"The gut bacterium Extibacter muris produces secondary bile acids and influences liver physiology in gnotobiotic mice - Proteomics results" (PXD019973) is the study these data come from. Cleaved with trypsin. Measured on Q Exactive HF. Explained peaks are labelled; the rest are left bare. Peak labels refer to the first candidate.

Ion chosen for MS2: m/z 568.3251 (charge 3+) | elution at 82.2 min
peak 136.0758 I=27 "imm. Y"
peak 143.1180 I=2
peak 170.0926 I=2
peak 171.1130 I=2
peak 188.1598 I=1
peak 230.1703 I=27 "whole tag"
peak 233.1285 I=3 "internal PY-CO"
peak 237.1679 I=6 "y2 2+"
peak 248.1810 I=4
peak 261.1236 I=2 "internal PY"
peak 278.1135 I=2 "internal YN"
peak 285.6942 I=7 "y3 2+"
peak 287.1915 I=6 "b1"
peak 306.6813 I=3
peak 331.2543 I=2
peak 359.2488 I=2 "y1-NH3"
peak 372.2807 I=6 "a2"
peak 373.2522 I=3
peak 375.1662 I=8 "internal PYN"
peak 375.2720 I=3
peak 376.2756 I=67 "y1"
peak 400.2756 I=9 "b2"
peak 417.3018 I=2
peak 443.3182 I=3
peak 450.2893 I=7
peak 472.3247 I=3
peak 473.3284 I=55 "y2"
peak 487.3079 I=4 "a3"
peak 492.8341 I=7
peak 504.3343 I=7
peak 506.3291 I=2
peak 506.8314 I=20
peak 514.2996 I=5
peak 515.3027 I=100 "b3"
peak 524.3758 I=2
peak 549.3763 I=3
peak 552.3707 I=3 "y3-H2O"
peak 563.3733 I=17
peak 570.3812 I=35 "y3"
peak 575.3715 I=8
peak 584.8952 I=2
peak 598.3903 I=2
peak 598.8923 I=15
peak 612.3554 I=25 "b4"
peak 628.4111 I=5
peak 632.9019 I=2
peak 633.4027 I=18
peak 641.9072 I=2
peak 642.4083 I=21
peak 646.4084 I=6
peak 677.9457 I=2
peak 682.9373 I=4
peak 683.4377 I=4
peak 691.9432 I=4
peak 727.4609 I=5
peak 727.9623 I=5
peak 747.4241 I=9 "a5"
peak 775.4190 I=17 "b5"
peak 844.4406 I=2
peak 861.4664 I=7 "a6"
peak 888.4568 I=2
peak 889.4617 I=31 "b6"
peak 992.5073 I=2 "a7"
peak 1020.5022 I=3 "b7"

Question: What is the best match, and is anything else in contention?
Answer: [+229.1629]-GLDPYNMLPPK[+229.1629]
How sure: 0.99